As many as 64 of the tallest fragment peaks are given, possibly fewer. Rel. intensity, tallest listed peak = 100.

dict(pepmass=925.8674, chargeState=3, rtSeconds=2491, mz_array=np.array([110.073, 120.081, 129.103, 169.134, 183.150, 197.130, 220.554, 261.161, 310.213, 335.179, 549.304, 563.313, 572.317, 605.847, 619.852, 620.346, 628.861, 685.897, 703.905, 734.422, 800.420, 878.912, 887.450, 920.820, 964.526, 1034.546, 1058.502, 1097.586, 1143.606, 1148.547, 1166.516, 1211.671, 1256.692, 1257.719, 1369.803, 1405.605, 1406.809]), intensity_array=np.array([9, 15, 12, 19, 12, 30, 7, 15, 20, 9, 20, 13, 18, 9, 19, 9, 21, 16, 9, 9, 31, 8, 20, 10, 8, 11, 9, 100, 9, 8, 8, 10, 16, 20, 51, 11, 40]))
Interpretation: FISLARQEPTLLPVLPLSPAEAGEVK
Confidence: probable, 90%
Intensity explained: 75%
Bonds covered: 8 of 25
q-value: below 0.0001
Precursor neutral mass: 2774.580 Da
Residues the ladder does not order: F1-I2, S3-T10, P13-V14, P16-L17, P19-K26
Peak annotations: 120.081 -> imm. F, 129.103 -> y1-H2O, 169.134 -> internal-PV-CO, 197.130 -> internal-PV, 261.161 -> b2, 310.213 -> internal-LPV, 549.304 -> y11 2+, 563.313 -> b10-H2O 2+, 572.317 -> b10 2+, 605.847 -> y12 2+, 619.852 -> b11-H2O 2+, 620.346 -> b11-NH3 2+, 628.861 -> b11 2+, 703.905 -> y14 2+, 800.420 -> y8, 887.450 -> y9, 1097.586 -> y11, 1143.606 -> b10, 1256.692 -> b11, 1369.803 -> b12, 1406.809 -> y14

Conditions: Sample details: material: cells; genotype: wild type; treatment: electron donor: methanol; dose: 20 mM; medium: sulfate basal medium with cobalt and vitamin B12; time: mid-exponential phase. The protease used was trypsin. Setup: Orbitrap Exploris 480, HCD.